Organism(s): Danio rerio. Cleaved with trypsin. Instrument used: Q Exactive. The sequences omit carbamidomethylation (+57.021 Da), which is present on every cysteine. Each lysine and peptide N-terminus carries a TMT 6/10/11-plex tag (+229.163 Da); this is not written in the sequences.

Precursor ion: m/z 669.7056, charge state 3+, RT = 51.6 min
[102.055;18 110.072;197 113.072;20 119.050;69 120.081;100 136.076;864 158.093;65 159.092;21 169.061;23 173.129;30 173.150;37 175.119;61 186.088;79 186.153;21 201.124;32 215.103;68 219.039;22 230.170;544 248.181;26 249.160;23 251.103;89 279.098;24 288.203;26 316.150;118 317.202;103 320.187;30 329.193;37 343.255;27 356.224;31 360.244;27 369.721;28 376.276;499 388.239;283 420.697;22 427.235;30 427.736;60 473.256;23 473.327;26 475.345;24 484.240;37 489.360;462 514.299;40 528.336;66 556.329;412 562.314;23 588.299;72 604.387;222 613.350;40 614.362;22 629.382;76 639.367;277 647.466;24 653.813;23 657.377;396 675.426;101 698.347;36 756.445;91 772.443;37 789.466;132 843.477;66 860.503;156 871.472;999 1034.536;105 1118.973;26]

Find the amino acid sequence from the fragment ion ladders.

Charge 3+ and m/z 669.7056 put the neutral mass of the precursor at 2006.095 Da.

y ions, from the C-terminus, starting at water plus a proton (19.018):
y1 376.276: +357.258 = K(+229.16)
y2 489.360: +113.084 = L/I
y3 604.387: +115.027 = D
y4 675.426: +71.039 = A
y5 789.466: +114.040 = N
y6 860.503: +71.037 = A
Step from the final y ion to the whole peptide (MH+): 1146.60 = a stretch of undetermined residues

From the N-terminus, the b series, with one proton (1.007) as its origin:
b1 317.202: +316.195 = S with the terminal +229.16
b2 388.239: +71.037 = A
b4 556.329: +168.090 = possibly A + P (order not shown)
b5 657.377: +101.048 = T
b6 756.445: +99.068 = V
b7 871.472: +115.027 = D
b8 1034.536: +163.064 = Y

From b 1034.536, y 860.503 and the neutral mass: 113.07 = L/I

Combined: SA<gap 168.090>TVDYLANADLK. These steps give only the mass of each gap. I and L are not distinguished.

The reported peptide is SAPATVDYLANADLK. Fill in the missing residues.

PA accounts for the 168.090 gap (calc. 168.090).
Its calculated mass is 2006.109 Da, and the precursor gives 2006.095.

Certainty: firm
Explained peaks: immonium Y 136.08, int. AN-CO 158.09, int. TV-CO 173.13, int. AN 186.09, int. TV 201.12, int. VD 215.10, cleaved tag 230.17, int. DY-CO 251.10, int. DY 279.10, int. TVD 316.15, b1 317.20, a2 360.24, y1 376.28, b2 388.24, int. PATVD 484.24, y2 489.36, a4 528.34, b4 556.33, y3 604.39, a5 629.38, b5-H2O 639.37, b5 657.38, y4 675.43, b6 756.45, y5-NH3 772.44, y5 789.47, y6-NH3 843.48, y6 860.50, b7 871.47, b8 1034.54